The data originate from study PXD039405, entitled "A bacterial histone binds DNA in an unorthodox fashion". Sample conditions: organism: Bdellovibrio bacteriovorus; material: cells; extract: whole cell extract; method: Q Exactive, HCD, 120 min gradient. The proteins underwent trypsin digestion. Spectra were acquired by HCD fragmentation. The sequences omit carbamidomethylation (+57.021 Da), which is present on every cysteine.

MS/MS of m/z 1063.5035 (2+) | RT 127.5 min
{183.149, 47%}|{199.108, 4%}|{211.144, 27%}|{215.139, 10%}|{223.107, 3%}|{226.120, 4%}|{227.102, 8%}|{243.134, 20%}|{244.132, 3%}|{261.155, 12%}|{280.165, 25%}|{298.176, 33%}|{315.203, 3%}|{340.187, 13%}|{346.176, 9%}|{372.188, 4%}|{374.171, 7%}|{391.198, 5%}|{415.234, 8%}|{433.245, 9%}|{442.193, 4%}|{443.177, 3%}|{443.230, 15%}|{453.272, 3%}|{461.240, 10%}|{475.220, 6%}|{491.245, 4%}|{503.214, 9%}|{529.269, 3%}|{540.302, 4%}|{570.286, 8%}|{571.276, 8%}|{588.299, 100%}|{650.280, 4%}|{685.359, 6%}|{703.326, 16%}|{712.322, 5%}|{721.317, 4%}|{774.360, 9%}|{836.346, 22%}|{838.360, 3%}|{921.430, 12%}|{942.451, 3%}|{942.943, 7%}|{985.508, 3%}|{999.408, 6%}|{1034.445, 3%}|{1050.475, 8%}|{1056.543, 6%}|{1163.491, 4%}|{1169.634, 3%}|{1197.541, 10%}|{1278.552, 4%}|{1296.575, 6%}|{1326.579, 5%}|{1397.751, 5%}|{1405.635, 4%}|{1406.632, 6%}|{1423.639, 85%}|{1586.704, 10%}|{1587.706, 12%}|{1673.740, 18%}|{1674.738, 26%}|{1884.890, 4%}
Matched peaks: {"183.149": "PI-CO internal", "199.108": "PT internal", "211.144": "PI internal", "215.139": "a2", "227.102": "EP internal", "243.134": "b2", "244.132": "y2-NH3", "261.155": "y2", "280.165": "PIS-H2O internal", "298.176": "PIS internal", "340.187": "b3", "372.188": "y3-H2O", "374.171": "PEF internal", "442.193": "PTEN internal", "443.177": "DPTE internal", "453.272": "b4", "461.240": "PISY internal", "491.245": "y4", "503.214": "PEFE internal", "540.302": "b5", "570.286": "y5-H2O", "571.276": "y5-NH3", "588.299": "y5", "650.280": "PEFEF internal", "685.359": "b6-H2O", "703.326": "y6", "712.322": "y12++", "721.317": "PEFEFA internal", "774.360": "y7", "921.430": "y8", "1050.475": "y9", "1197.541": "y10", "1326.579": "y11", "1405.635": "y12-H2O", "1406.632": "y12-H2O 13C", "1423.639": "y12", "1586.704": "y13", "1587.706": "y13 13C", "1673.740": "y14", "1674.738": "y14 13C"}
Proposed peptide: LEPISYPEFEFADPTENK (high, 99%)
Matched intensity: 81%
Bonds covered: 14 of 17
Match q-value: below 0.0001
Source protein: Trigger factor (tig, Q6MH01)